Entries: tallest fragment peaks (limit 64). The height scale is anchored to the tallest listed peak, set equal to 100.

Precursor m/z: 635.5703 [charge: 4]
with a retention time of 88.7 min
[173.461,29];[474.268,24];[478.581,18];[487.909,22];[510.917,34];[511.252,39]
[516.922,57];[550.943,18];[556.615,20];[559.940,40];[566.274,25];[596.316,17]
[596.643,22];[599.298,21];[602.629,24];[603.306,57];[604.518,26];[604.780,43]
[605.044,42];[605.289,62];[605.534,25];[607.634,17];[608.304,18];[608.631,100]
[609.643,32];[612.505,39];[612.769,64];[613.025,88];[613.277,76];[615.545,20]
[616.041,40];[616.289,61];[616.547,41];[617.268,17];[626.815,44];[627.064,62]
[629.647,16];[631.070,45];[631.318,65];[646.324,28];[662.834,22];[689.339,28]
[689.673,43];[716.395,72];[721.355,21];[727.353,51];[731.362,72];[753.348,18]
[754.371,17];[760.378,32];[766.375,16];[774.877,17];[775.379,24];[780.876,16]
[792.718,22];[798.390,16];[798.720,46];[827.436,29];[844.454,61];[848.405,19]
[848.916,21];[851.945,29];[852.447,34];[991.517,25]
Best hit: [Gln->pyro-Glu]-QREQLDRIQSSHSFQLENVNK, 99%
Modifications: cyclisation to pyroglutamate on the N-terminus
Calculated mass: 2538.2575 Da
Bonds covered: 11 of 20
Precursor neutral mass: 2538.252 Da
Stretches of unproven order: Q1-D6, R7-S11
What each peak is: 608.631 -> b15³⁺ | 716.395 -> y6 | 731.362 -> b12²⁺ | 631.318 -> p-NH3⁴⁺ | 844.454 -> y7 | 603.306 -> y5 | 516.922 -> b13³⁺ | 727.353 -> b18³⁺ | 798.720 -> b20³⁺ M+1 | 631.070 -> p-H2O⁴⁺ | 689.673 -> b17³⁺ M+1 | 760.378 -> b19³⁺ | 827.436 -> y7-NH3 | 689.339 -> b17³⁺ | 646.324 -> b16³⁺ | 991.517 -> y8 | 775.379 -> b13²⁺ M+1 | 474.268 -> y4 | 487.909 -> b12³⁺ | 662.834 -> b11²⁺ | 599.298 -> y10-H2O²⁺ | 848.405 -> b14²⁺ | 753.348 -> b6 | 608.304 -> y10²⁺ | 596.316 -> y15³⁺ | 774.877 -> b13²⁺ | 798.390 -> b20³⁺ | 766.375 -> b13-NH3²⁺

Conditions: The sample material stems from Mus musculus. Digestion: trypsin. The peptide ions were fragmented by CID; the mass spectrometer was LTQ Orbitrap Elite.